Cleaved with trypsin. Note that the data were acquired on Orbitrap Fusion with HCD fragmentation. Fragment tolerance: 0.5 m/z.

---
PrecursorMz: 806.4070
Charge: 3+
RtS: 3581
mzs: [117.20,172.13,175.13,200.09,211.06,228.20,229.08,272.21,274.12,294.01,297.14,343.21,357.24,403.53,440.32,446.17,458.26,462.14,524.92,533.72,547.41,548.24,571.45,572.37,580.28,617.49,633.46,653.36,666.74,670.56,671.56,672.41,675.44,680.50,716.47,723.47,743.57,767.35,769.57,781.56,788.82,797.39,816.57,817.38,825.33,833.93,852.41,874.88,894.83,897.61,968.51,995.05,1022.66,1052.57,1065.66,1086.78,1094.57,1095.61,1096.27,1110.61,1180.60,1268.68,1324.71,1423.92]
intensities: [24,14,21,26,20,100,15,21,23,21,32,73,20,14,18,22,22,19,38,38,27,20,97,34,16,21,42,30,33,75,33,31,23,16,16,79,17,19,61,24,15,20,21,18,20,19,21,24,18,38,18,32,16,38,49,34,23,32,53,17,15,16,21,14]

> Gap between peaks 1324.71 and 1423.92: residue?
The peaks are 99.21 apart, matching valine (V) with residue mass 99.07.

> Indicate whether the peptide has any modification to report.
No, none to report.

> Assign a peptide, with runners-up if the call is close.
VQEASDVGHAVSGDPAQVVLDAPR - 99%

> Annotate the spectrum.
b_2 (228.20); y_5 (571.45); y_6 (670.56); y_3 (343.21); y_7 (769.57); y_10 (1065.66); y_8 (897.61); y_5 13C (572.37); y_6 13C (671.56); y_22^2 (1095.61); b_11^2 (547.41); b_18^2 (874.88); y_4 (458.26); y_1 (175.13); y_2 (272.21); y_13 (1324.71); b_17^2 (825.33); b_3 (357.24); y_4-H2O (440.32); y_9 (968.51); y_18^2 (894.83); b_15-H2O^2 (716.47); b_12 (1180.60); y_3^2 (172.13); y_14 (1423.92)

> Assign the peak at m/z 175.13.
The annotation at m/z 175.13 is y_1, which stands for the last residue (R), charge 1+.

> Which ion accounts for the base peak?
The annotation at m/z 228.20 is b_2, which stands for the first 2 residues (VQ), charge 1+.